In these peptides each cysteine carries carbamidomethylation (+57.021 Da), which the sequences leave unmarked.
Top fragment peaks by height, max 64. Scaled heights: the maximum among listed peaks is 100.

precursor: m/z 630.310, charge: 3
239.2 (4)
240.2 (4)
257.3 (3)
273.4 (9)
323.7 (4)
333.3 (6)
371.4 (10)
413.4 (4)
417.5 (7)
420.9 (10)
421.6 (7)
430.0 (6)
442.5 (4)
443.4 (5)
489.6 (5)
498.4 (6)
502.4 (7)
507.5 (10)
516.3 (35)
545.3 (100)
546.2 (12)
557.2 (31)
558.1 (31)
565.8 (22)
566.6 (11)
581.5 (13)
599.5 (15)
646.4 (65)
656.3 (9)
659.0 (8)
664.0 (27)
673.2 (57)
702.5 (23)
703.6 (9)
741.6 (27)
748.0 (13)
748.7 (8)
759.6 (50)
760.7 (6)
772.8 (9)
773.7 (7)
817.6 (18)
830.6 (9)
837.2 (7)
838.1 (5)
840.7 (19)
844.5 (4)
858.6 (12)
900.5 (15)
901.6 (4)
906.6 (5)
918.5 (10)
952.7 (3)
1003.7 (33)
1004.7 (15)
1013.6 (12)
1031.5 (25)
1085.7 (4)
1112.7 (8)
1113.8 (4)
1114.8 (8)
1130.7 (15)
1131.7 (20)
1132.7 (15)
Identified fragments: y3 +GTR at 333.3 | y5 +PD at 545.3 | y5(2+) at 273.4 | y6 +T at 646.4 | y6(2+) at 323.7 | y7 +L at 759.6 | y8 +V at 858.6 | y8(2+) at 430.0 | b8 at 918.5 | b9 +I at 1031.5 | b9(2+) at 516.3 | b10 +V at 1130.7 | b10(2+) at 565.8 | b12(2+) +LT at 673.2 | y7-H2O at 741.6 | y8-H2O(2+) at 420.9 | y11-H2O(2+) at 599.5 | b4-NH3 at 413.4 | b9-H2O(2+) at 507.5 | b10-H2O at 1112.7 | b12-H2O(2+) at 664.0 | y5 iso1 at 546.2 | y7 iso1 at 760.7 | b10-H2O iso1 at 1113.8
Ranking:
1) ETKAEDEDIVLTPDGTR (0.90)
Modified residues: none
Molecular formula: C78H129N21O33
Calculated mass: 1887.9062 Da
Matched intensity: 56%
Bond coverage: 6 of 16
Organism: Homo sapiens
Measured neutral mass: 1887.908 Da

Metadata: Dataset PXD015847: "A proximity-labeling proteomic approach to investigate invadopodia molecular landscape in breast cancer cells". This sample is of Homo sapiens origin. BioID proximity biotinylation was used to map the in-cell neighbours of the invadopodia protein Tks5 in MDA-MB-231 breast cancer cells seeded on gelatin. Biotinylated proteins captured from cells expressing full-length Tks5-BirA*, PX-domain-deleted Tks5-BirA* (short form, not localized to invadopodia) or BirA* alone were compared by label-free quantification, with biological duplicates each injected three times. Recorded for this sample: strain: MDA-MB-231; material: cells; extract: avidin pulldown of biotinylated proteins. Proteins were subjected to digestion with trypsin. The spectra were recorded on LTQ Orbitrap Velos. MS2 resolution: low (0.5 m/z tolerance).